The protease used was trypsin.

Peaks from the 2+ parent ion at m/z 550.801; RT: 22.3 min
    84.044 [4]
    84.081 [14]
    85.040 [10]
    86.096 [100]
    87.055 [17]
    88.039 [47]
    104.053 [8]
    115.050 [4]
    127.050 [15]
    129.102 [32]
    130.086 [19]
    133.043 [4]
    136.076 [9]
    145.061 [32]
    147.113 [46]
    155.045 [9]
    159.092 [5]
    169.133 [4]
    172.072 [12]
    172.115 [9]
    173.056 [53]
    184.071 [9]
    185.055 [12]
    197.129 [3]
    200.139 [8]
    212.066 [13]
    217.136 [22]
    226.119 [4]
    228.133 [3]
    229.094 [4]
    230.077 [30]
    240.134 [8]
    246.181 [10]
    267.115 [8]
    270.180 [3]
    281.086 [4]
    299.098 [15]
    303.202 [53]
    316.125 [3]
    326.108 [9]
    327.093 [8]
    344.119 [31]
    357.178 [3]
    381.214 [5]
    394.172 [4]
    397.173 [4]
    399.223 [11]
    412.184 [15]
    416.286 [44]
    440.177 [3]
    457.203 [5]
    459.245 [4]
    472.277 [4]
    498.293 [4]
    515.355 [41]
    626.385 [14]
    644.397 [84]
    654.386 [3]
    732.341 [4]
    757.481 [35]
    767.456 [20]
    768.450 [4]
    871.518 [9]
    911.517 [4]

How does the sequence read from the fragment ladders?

Precursor at m/z 550.801 and 2+, hence neutral mass 1099.587 Da.

Reading the y ions from the C-terminus, with water plus a proton (19.018) as the start:
y1 147.113: +128.095 = K
y2 246.181: +99.068 = V
y3 303.202: +57.021 = G
y4 416.286: +113.084 = L/I
y5 515.355: +99.069 = V
y6 644.397: +129.042 = E
y7 757.481: +113.084 = L/I
y8 871.518: +114.037 = N
Remainder from the last y ion to MH+: 229.08 = a gap consistent with D + N

b ladder, read from the N-terminal end, beginning with a proton (1.007):
b2 173.056: +172.049 = a gap consistent with D + G
b3 230.077: +57.021 = G
b4 344.119: +114.042 = N
b5 457.203: +113.084 = L/I

These steps get as far as <gap 172.049>GNLEVLGVK, leaving the gaps open. Any L could be I.

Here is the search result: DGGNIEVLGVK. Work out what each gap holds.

172.049 Da is DG, whose residues add up to 172.048.
Whole peptide: calculated 1099.587 Da, measured 1099.587.

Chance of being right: 0.99
Fragment ions:
86.096  immonium L/I
644.397  y6
303.202  y3
173.056  b2
88.039  a1
147.113  y1
416.286  y4
515.355  y5
757.481  y7
145.061  a2
129.102  y1-H2O
344.119  b4
230.077  b3
130.086  y1-NH3
87.055  immonium N
626.385  y6-H2O
84.081  immonium K-NH3
212.066  b3-H2O
172.072  internal GN
399.223  internal EVLG
246.181  y2
155.045  b2-H2O
871.518  y8
326.108  b4-H2O
200.139  internal NI-CO
327.093  b4-NH3
457.203  b5
115.050  internal GG
84.044  immonium E-H2O
911.517  y9-NH3
229.094  internal GGN
357.178  internal NIE
440.177  b5-NH3
270.180  internal VLG
316.125  a4
228.133  internal NI